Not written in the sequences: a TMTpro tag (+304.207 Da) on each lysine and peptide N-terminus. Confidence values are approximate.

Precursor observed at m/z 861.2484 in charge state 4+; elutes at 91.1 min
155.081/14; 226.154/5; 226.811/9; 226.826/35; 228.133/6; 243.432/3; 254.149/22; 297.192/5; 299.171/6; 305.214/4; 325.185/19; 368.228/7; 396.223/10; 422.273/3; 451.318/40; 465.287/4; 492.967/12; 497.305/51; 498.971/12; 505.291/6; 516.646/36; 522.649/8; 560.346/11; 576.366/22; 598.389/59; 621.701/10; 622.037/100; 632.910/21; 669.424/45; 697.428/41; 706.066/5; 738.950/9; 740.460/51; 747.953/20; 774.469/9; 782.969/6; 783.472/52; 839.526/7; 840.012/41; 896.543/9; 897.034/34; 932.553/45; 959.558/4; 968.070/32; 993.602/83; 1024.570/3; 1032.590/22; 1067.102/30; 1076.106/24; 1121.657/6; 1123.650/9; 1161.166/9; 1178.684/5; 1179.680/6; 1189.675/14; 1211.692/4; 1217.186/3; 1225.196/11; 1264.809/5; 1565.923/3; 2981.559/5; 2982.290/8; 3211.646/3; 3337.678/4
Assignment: AEITKLETALNAAESLGGAPGVAAFK (secure, 99%)
Formula: C136[13C]21H260N32[15N]6O46 | Monoisotopic mass: 3440.9701 Da | Mass error: -1.6 ppm | Intensity explained: 75% | Bond coverage: 22 of 25 | Organism: Bdellovibrio bacteriovorus
Identified fragments: 155.081: int(PG), 228.133: int(LN), 254.149: int(PGV), 299.171: int(ALN), 305.214: intact tag, 325.185: int(APGV), 396.223: int(PGVAA), 451.318: y(1), 497.305: y(7)²⁺, 505.291: b(2), 576.366: b(5)²⁺, 598.389: y(2), 632.910: b(6)²⁺, 669.424: y(3), 697.428: b(7)²⁺, 738.950: b(8)-H2O²⁺, 740.460: y(4), 747.953: b(8)²⁺, 774.469: b(9)-H2O²⁺, 783.472: b(9)²⁺, 839.526: y(5), 840.012: b(10)²⁺, 896.543: y(6), 897.034: b(11)²⁺, 932.553: b(12)²⁺, 959.558: b(13)-NH3²⁺, 968.070: b(13)²⁺, 993.602: y(7), 1032.590: b(14)²⁺, 1067.102: b(15)-H2O²⁺, 1076.106: b(15)²⁺, 1121.657: y(9), 1123.650: b(16)-H2O²⁺, 1161.166: b(17)²⁺, 1178.684: y(10), 1179.680: y(10) 13C, 1189.675: b(18)²⁺, 1225.196: b(19)²⁺, 1264.809: b(6), 1565.923: b(9)

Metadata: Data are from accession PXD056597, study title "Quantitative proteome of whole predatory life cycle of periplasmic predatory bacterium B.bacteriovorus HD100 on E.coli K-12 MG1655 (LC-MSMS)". Sample organism: Bdellovibrio bacteriovorus HD100. Sample conditions: strain: HD100 and K-12 MG1655; material: cell pellet; genotype: wild type; medium: Ca/HEPES buffer. The peptides result from digestion with trypsin. Acquisition instrument: Orbitrap Fusion Lumos.